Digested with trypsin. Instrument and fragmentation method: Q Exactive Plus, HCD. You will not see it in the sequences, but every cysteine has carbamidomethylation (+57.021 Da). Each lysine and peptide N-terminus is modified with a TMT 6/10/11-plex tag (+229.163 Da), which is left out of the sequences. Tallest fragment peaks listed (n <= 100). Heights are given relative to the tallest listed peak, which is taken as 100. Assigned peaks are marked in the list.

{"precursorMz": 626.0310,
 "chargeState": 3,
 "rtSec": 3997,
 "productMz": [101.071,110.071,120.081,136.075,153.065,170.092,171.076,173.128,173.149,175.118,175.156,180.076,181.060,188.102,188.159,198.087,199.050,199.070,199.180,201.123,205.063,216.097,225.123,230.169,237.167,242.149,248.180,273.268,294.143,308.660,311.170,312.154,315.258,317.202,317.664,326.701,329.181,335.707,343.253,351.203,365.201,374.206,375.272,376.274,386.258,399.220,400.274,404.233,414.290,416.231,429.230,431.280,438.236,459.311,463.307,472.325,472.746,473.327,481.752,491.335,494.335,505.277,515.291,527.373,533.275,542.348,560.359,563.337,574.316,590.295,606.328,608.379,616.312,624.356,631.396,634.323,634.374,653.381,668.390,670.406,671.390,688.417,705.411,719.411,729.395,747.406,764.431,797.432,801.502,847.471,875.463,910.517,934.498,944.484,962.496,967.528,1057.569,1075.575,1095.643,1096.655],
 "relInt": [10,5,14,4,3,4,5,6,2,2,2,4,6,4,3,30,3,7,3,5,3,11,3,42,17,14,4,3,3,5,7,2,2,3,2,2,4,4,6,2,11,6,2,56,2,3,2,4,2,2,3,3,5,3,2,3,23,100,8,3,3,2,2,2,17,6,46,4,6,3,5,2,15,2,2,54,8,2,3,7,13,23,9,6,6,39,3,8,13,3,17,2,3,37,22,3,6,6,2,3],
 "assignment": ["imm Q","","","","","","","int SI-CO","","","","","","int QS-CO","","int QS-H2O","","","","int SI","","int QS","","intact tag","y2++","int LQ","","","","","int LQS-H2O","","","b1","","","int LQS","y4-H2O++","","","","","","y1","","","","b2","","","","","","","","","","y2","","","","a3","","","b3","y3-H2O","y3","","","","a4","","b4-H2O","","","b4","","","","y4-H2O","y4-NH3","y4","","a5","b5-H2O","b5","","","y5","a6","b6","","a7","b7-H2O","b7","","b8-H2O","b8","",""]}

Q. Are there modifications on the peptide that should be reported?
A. No, none to report.

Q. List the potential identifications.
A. SSETLQSIIQSPK (firm, 99%)

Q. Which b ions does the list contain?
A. b1, b2, b3, b4, b5, b6, b7 and b8.

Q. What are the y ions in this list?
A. y1, y2, y3, y4 and y5.

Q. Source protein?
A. Pyrin and HIN domain-containing protein 1 (Pyhin1, Q8BV49), residues 166 to 178 (other genes whose proteins hold it: 1).